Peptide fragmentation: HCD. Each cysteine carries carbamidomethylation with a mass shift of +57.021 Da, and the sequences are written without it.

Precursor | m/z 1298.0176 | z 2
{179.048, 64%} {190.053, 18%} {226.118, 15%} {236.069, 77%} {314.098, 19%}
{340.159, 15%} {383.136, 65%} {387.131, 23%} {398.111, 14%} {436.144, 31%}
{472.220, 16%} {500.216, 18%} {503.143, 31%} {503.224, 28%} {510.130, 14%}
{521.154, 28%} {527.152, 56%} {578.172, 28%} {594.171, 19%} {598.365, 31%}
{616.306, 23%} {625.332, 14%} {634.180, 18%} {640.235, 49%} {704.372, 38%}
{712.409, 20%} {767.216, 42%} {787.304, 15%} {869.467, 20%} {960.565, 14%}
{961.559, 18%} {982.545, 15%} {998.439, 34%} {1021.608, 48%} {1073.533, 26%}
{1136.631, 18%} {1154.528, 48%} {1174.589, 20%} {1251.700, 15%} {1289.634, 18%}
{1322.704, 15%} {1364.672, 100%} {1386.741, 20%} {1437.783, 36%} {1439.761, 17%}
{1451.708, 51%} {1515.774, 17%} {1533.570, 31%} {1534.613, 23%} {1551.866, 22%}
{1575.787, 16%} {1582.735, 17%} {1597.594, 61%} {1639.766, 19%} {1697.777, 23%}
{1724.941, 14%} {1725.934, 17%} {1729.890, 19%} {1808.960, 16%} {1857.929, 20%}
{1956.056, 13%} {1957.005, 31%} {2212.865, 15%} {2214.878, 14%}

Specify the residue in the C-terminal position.
C (cysteine).

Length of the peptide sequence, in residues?
Length: 21 residues.

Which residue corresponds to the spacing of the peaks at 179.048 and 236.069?
The match is glycine (G): gap 57.021, residue mass 57.021.

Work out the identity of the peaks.
179.048 y1+ +C, 236.069 y2+ +G, 383.136 y3+ +F, 998.439 y8+, 1154.528 y9+ +R, 1364.672 y11+ +PL, 1451.708 y12+ +S, 1582.735 y13+ +M, 1697.777 y14+ +D, 190.053 b1+ +(ac)-M(ox), 521.154 b4+ +EDS, 767.216 b6+ +MD, 1597.594 b13+, 2212.865 b18+, 503.143 b4-H2O+, 634.180 b5-H2O+, 340.159 internal-PQN, 503.224 internal-PQNY, 616.306 internal-PQNYL

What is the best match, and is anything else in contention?
(ac)-M(ox)EDSMDMDMSPLRPQNYLFGC
Conf.: 99%